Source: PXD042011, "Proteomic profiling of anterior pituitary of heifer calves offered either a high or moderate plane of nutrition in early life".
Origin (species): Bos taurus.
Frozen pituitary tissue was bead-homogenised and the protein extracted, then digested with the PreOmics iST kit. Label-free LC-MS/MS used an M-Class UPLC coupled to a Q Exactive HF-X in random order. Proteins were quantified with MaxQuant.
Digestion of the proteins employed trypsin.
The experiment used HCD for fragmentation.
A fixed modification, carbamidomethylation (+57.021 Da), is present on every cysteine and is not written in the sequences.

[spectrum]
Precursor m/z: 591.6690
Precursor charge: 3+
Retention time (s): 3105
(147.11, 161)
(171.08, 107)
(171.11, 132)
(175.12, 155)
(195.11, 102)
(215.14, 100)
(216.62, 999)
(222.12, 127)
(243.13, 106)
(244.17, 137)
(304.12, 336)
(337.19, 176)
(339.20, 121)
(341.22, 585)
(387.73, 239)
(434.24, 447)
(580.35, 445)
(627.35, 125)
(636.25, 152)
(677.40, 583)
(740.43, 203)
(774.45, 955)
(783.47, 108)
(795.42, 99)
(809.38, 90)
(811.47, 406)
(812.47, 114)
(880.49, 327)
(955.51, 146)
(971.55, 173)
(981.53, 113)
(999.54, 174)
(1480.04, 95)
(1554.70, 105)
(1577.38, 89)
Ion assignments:
mz,ion
147.11,y1 +K
244.17,y2 +P
341.22,y3 +P
171.11,y3^2+
580.35,y6 +PAA
677.40,y7 +P
339.20,y7^2+
774.45,y8 +P
387.73,y8^2+
243.13,b2 +EI
627.35,b5 +RDL
740.43,b6 +L
811.47,b7 +A
999.54,b9 +ST
880.49,b8-H2O
981.53,b9-H2O
215.14,a2
783.47,a7
971.55,a9
195.11,internal PP
337.19,internal PPAA
434.24,internal PPPAA
What it could be:
1. EIRDLLASTPPPAAPPK	secure, 99%
Calculated monoisotopic mass: 1771.9832 Da
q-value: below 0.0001
Taxon: Bos taurus
Neutral mass: 1771.985 Da
Order taken from the database: E1-I2, R3-L5, S8-T9, P12-A14